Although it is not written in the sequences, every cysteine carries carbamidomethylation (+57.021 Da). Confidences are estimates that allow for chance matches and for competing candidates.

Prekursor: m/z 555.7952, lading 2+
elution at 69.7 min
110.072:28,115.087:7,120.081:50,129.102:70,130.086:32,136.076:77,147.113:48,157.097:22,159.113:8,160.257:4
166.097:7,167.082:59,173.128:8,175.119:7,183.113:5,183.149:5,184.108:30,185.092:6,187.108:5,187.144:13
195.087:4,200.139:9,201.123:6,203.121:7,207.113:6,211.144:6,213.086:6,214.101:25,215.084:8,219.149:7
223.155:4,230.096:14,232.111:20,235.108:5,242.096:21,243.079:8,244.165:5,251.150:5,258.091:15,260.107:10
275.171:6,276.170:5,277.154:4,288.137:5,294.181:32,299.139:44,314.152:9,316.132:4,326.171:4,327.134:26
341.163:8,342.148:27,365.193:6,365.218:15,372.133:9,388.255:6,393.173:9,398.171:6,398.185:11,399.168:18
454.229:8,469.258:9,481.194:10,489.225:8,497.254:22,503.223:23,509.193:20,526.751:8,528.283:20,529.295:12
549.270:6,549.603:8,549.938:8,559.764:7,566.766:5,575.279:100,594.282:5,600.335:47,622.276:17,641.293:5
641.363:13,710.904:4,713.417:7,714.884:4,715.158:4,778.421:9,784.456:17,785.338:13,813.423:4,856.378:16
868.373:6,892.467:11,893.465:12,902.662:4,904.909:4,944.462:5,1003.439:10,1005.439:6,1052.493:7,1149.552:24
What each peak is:
| m/z | ion |
|---|---|
| 147.113 | y1 +K |
| 275.171 | y2 +Q |
| 388.255 | y3 +L |
| 600.335 | y5 +PD |
| 713.417 | y6 +I |
| 784.456 | y7 +A |
| 327.134 | b2 +YY |
| 398.171 | b3 +A |
| 129.102 | y1-H2O |
| 130.086 | y1-NH3 |
| 299.139 | a2 |
| 326.171 | internal IPD |
| 454.229 | internal PDLQ |
| 136.076 | imm Y |
Interpretation: YYAIPDLQK (confidence 99%)
Modifications: none
Formula: C53H79N11O15
Precursor error: +0.1 ppm
Explained intensity: 27%
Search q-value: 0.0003
Taxon: Phaffia rhodozyma
Residues whose order the peaks leave open: P5-D6

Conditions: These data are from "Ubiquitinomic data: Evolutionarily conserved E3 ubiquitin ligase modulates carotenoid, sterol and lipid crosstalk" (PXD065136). Origin (species): Phaffia rhodozyma. Recorded for this sample: strain: CBS 6938; genotype: wild type; material: cells; time: 12 h culture; extract: K-ε-GG ubiquitin remnant peptide enrichment. Peptides were produced with trypsin as the protease. MS/MS on Q Exactive HF-X, fragmentation by HCD.